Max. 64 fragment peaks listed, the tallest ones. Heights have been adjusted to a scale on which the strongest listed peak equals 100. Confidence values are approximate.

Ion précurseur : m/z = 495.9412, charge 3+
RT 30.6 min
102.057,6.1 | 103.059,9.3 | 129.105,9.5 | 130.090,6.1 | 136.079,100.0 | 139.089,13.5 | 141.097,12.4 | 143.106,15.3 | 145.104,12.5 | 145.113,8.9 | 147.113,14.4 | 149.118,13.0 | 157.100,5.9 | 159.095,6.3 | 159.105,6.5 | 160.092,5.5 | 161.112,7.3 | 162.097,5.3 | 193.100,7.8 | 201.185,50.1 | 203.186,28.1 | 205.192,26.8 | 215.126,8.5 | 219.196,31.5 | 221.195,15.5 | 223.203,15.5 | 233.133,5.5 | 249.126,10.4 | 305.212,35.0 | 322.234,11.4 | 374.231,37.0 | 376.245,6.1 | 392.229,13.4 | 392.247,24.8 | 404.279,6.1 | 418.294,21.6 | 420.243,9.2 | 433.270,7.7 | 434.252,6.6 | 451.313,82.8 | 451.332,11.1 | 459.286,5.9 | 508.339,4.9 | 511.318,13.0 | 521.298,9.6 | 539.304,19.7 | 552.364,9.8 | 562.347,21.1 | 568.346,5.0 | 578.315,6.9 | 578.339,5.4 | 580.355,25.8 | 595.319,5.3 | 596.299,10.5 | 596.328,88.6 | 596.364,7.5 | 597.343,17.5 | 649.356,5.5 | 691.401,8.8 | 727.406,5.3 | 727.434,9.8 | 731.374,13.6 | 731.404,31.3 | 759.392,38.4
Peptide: [iTRAQ8plex]-SFGYFEK[iTRAQ8plex] [confident]
Calculated mass: 1484.8125 Da
Mass error: -7.2 ppm
Share of listed intensity explained: 31%
From protein: RNA helicase (DNAI3, A0ABI7X8E1)
Protein positions: 811-817
Organism: Felis catus
Neutral mass: 1484.802 Da
Order not fixed by the main ion series: S1-F2
Fragment ions: y1 = 451.31, y2 = 580.36, b2 = 539.30, b3 = 596.33, b4 = 759.39, y2-H2O = 562.35, b2-H2O = 521.30, b3-H2O = 578.32, a2 = 511.32, whole tag = 305.21

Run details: Sample species: Felis catus. Cats were orally infected with Toxoplasma gondii PRU cysts or given PBS, and six organs were harvested on day 7 post-infection. iTRAQ 8-plex proteomics compared infected and control cats in each organ. Conditions of this sample: time: 7 days post-infection. Digestion of the proteins employed trypsin. The mass spectrometer used for acquisition was TripleTOF 5600.